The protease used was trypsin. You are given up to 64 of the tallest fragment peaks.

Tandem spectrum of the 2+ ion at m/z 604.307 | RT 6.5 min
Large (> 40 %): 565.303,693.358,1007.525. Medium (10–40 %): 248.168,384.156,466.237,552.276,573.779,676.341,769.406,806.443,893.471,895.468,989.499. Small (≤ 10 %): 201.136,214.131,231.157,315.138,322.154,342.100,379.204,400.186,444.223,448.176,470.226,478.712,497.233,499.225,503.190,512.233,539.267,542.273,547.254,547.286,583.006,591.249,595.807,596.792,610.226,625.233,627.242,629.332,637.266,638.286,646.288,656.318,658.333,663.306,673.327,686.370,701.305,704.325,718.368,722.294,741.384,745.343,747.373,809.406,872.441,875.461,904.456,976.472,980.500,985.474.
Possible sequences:
- AENSIQVSMTK	99%
Modified residues: none | Elemental formula: C49H86N14O19S | Calculated monoisotopic mass: 1206.5914 Da | Share of listed intensity explained: 53% | Neutral mass: 1206.599 Da | Residues the ladder does not order: A1-E2, M9-K11
Peak annotations: 379.204 y3; 466.237 y4; 565.303 y5; 693.358 y6; 806.443 y7; 893.471 y8; 1007.525 y9; 547.286 y5-H2O; 676.341 y6-NH3; 875.461 y8-H2O; 989.499 y9-H2O; 384.156 b4-H2O; 497.233 b5-H2O